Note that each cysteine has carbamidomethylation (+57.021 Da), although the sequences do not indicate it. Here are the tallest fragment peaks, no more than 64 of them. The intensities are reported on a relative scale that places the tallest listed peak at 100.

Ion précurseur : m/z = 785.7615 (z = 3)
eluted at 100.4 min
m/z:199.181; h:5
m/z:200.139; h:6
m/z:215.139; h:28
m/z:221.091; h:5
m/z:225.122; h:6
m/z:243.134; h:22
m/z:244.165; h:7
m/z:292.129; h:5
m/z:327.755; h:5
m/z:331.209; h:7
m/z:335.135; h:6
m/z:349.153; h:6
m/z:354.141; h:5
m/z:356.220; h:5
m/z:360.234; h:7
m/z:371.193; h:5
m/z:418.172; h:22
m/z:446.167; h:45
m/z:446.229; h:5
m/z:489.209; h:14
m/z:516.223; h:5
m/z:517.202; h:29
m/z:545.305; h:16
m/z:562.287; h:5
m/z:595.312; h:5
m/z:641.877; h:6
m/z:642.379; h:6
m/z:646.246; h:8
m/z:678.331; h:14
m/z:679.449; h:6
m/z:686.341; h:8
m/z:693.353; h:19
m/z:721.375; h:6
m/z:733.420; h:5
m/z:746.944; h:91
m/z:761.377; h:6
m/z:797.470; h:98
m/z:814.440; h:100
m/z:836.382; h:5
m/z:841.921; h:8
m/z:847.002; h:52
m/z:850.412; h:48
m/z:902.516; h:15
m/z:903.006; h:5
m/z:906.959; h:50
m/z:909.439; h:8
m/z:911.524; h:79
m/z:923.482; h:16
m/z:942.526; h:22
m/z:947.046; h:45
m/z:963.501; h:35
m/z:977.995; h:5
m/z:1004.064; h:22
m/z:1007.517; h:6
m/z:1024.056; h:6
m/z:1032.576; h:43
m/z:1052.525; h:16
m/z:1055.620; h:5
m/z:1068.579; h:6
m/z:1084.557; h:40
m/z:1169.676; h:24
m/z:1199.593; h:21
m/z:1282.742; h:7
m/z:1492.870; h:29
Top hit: AGYGNAEVTPLLNLKPVEEGRK, probability 0.99
Modifications: none
Molecular formula: C104H171N29O33
Matched intensity: 58%
Protein: Survival of motor neuron-related-splicing factor 30 (SMNDC1, O75940)
Organism: Homo sapiens
Measured neutral mass: 2354.263 Da
Order not shown by the fragments: A1-Y3, P10-L11, L12-N13, L14-K15, P16-E19, G20-K22
Fragment assignments:
  221.091 int GY
  292.129 b_3
  335.135 int YGN
  349.153 b_4
  360.234 y_3
  446.167 b_5-NH3
  516.223 b_6-H2O
  517.202 b_6-NH3
  641.877 y_11++
  642.379 y_11++ iso1
  646.246 b_7-NH3
  679.449 int PLLNLK
  746.944 y_13++
  797.470 y_14++
  814.440 y_7
  847.002 y_15++
  902.516 y_16-H2O++
  903.006 y_16-NH3++
  911.524 y_16++
  947.046 y_17++
  1004.064 y_18++
  1024.056 y_19-NH3++
  1032.576 y_19++
  1055.620 y_9
  1282.742 y_11
  1492.870 y_13

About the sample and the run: This sample is of Homo sapiens origin. Recorded for this sample: material: cell lysate tryptic digest; method: 1D RP UHPLC-MS/MS, 240 min gradient. Fragment ions were generated by HCD.